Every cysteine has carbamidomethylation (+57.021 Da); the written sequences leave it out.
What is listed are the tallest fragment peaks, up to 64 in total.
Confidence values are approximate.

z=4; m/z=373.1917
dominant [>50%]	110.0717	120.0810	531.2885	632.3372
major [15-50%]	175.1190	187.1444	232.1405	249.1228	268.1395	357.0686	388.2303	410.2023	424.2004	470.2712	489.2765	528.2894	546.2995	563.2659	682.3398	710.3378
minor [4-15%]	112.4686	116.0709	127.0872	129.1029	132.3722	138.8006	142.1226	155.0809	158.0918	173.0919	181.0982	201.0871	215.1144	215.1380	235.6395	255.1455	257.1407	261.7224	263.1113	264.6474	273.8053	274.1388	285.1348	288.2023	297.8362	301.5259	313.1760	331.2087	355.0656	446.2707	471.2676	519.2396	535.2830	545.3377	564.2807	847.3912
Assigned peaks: 175.1190 (y1) | 232.1405 (y2) | 331.2087 (y3) | 388.2303 (y4) | 489.2765 (y5) | 546.2995 (y6) | 268.1395 (b2) | 563.2659 (b5) | 710.3378 (b6) | 847.3912 (b7) | 424.2004 (b7++) | 158.0918 (y1-NH3) | 215.1144 (y2-NH3) | 471.2676 (y5-H2O) | 528.2894 (y6-H2O) | 264.6474 (y6-H2O++) | 313.1760 (y7-H2O++) | 682.3398 (a6) | 127.0872 (int PG-CO) | 155.0809 (int PG) | 257.1407 (int HF-CO) | 285.1348 (int HF) | 110.0717 (H immonium) | 120.0810 (F immonium)
Putative IDs:
1. (pyro)-QRGTHFHPGTGVGR	0.99
Chemical formula: C64H96N24O18
Mass error: +2.8 ppm
Bond coverage: 10 of 13
Protein: Large ribosomal subunit protein bL27 (rpmA, A0ABY6I7Z9)
Organism: Streptomyces peucetius
Precursor neutral mass: 1488.738 Da
Stretches of unproven order: Q1-R2, G3-H5

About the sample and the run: This sample is of Streptomyces peucetius subsp. caesius origin. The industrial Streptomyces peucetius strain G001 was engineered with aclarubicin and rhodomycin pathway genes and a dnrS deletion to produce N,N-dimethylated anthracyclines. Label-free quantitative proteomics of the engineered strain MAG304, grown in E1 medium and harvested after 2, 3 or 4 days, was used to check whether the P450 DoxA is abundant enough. For digestion, trypsin was used. Which instrument and fragmentation? Q Exactive HF and HCD.